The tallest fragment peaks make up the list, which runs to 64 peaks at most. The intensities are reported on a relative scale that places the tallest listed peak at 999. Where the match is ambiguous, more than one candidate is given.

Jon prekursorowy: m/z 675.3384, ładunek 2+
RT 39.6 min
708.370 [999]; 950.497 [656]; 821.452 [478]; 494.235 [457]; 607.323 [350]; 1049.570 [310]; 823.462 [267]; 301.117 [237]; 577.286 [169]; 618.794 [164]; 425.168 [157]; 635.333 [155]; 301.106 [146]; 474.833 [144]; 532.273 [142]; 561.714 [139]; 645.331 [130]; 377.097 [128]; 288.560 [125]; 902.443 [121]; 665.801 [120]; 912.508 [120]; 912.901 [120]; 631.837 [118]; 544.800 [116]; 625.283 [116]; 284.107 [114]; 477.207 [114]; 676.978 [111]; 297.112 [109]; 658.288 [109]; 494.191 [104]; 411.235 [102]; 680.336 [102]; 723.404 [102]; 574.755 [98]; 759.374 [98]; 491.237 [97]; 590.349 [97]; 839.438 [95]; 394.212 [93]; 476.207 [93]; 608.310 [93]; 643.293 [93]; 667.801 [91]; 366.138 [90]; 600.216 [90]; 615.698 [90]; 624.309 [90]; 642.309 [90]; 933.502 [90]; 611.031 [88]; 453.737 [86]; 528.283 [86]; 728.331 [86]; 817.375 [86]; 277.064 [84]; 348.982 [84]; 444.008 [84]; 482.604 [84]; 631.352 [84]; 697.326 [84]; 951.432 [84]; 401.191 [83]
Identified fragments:
  301.117 b3+
  411.235 y7++
  477.207 y4-NH3+
  494.235 y4+
  607.323 y5+
  624.309 b6-H2O+
  625.283 b6-NH3+
  642.309 b6+
  708.370 y6+
  821.452 y7+
  950.497 y8+
  1049.570 y9+
Possible peptides:
1. NGEVELTIFDGR (prob. 0.99)
Modifications: none
Chemical formula: C58H92N16O21
Monoisotopic mass: 1348.6623 Da
Precursor error: -0.0 ppm
Cleavages seen: 6 of 11
Neutral mass: 1348.662 Da
Stretches of unproven order: N1-E3, F9-R12

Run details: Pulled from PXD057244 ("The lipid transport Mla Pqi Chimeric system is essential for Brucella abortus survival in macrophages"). The sample was obtained from Brucella abortus. Experimental condition: material: cell lysate; extract: Strep-tag affinity pull-down of MpcA (MagStrep XT beads). The peptides result from digestion with trypsin. Data were collected on timsTOF Pro.